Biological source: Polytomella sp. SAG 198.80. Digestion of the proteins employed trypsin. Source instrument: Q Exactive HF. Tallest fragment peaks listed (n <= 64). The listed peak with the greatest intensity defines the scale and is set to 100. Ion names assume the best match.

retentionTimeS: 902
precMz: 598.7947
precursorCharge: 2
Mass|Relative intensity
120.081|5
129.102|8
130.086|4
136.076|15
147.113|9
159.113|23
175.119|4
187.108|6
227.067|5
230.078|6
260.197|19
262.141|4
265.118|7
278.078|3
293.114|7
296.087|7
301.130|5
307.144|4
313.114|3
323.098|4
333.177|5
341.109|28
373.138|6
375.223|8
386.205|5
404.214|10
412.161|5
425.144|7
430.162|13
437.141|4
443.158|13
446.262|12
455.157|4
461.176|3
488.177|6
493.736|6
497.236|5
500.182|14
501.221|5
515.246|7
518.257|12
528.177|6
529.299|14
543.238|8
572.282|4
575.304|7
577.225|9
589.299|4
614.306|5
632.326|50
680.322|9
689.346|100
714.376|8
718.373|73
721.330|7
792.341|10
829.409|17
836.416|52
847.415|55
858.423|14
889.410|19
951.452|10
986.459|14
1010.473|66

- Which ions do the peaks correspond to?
  129.102 y1-H2O, 130.086 y1-NH3, 136.076 immonium Y, 147.113 y1, 159.113 a2, 187.108 b2, 262.141 y2, 333.177 y3, 386.205 y4-H2O, 404.214 y4, 518.257 y5, 718.373 y7, 829.409 y8-H2O, 847.415 y8, 1010.473 y9

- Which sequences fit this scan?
  SVYESLNAADK
Posterior probability: 99%